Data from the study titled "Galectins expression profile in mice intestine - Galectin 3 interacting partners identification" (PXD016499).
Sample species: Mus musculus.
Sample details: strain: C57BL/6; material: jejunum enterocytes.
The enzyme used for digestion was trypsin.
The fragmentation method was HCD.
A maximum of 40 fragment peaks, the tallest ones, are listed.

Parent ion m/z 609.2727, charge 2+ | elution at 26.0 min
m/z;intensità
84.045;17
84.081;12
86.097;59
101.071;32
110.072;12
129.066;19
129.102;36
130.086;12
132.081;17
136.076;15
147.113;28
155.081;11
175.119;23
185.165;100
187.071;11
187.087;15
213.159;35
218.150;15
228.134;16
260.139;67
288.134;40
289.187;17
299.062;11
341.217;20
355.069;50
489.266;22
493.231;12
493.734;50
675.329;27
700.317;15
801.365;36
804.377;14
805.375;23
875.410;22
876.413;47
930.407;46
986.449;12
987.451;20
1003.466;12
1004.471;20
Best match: TWETMQHER
Conf.: near certain, 99%
Formula: C51H76N16O17S
Theoretical neutral mass: 1216.5295 Da
Precursor error: +1.1 ppm
From protein: Gasdermin-D (Gsdmd, Q9D8T2)
Position in protein: 130-138
Protein's organism: Mus musculus
Stretches of unproven order: T1-W2, M5-E8
Matched peaks: a2 (260.139), y7 (930.407), b2 (288.134), y6 (801.365), Imm-Q (101.071), y1 (175.119), Imm-E-H2O (84.045), y5 (700.317), Imm-H (110.072)